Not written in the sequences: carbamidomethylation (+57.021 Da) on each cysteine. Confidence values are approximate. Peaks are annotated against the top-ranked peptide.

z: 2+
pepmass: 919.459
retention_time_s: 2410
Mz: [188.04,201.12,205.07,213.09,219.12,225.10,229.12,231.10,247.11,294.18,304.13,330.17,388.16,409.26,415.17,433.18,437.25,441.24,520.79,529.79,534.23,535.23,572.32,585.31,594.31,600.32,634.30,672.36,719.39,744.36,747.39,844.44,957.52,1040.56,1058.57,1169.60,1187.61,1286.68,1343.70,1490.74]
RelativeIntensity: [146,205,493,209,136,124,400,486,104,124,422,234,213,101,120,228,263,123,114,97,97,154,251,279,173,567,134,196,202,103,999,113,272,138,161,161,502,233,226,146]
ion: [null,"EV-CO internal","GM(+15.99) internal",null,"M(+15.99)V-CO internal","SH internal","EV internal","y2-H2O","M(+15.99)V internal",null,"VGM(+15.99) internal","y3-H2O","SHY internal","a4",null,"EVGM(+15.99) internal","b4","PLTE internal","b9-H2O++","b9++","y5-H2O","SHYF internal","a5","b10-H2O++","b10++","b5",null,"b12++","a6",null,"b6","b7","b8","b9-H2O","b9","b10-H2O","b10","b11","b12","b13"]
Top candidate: IVSHYFPLTEVGM(+15.99)VET
Probability: 99%
Alternatives: nothing close
Formula: C84H128N18O26S
Monoisotopic mass: 1836.8968 Da
Explained intensity: 91%
Bonds covered: 10 of 15
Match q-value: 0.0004

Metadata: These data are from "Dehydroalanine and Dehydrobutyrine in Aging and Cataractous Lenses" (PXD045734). Sample from Homo sapiens. Digested with trypsin. Instrument: Q Exactive, HCD.